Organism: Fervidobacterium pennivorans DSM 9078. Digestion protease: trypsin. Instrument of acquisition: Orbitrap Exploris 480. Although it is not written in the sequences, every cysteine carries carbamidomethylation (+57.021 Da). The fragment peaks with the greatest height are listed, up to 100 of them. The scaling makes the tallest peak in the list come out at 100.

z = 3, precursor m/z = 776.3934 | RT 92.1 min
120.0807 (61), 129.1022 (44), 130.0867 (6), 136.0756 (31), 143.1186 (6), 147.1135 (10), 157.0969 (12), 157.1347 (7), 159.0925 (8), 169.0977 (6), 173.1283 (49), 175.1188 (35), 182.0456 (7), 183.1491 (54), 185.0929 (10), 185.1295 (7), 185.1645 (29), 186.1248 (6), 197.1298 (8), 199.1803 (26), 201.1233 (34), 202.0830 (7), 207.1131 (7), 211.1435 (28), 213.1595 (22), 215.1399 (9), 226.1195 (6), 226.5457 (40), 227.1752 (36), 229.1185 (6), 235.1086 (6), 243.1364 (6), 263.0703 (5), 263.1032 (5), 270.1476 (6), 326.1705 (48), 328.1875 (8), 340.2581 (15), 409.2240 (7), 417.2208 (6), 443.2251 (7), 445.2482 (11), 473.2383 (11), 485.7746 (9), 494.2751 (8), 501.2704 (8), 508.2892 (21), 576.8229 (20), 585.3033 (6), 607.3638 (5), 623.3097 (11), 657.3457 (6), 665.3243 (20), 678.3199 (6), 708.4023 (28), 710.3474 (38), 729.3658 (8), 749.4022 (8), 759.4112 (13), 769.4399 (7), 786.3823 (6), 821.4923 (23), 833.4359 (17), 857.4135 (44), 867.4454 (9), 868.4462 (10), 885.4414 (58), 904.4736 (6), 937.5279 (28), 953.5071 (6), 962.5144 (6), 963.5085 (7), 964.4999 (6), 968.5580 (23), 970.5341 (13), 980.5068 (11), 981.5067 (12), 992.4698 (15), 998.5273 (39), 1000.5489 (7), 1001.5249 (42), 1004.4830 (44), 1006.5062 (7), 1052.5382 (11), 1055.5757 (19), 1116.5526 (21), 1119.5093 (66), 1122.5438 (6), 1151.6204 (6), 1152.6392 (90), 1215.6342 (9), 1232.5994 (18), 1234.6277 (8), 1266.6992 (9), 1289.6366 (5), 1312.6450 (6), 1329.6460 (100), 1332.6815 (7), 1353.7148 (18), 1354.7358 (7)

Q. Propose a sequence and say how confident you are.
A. {"VGSGKLDGNGIPLDFFSDVYAR": "firm"}

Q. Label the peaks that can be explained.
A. 175.1188 (y1), 409.2240 (y3), 508.2892 (y4), 623.3097 (y5), 710.3474 (y6), 857.4135 (y7), 1004.4830 (y8), 1119.5093 (y9), 1232.5994 (y10), 1329.6460 (y11), 665.3243 (y11²⁺), 157.0969 (b2), 885.4414 (b10), 443.2251 (b10²⁺), 998.5273 (b11), 226.1195 (b3-H2O), 980.5068 (b11-H2O), 981.5067 (b11-NH3), 129.1022 (a2), 970.5341 (a11), 202.0830 (int GSG), 326.1705 (int PLD), 473.2383 (int PLDF), 120.0807 (immonium F), 136.0756 (immonium Y)

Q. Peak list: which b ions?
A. b2, b10 and b11.

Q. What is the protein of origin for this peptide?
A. ABC-type dipeptide transport system, periplasmic component (Ferpe_0761, H9UBI5), residues 353 to 374.

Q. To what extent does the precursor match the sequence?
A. The calculated value is m/z 776.3937, and the resulting error is -0.4 ppm.

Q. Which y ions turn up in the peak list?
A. y1, y3, y4, y5, y6, y7, y8, y9, y10 and y11.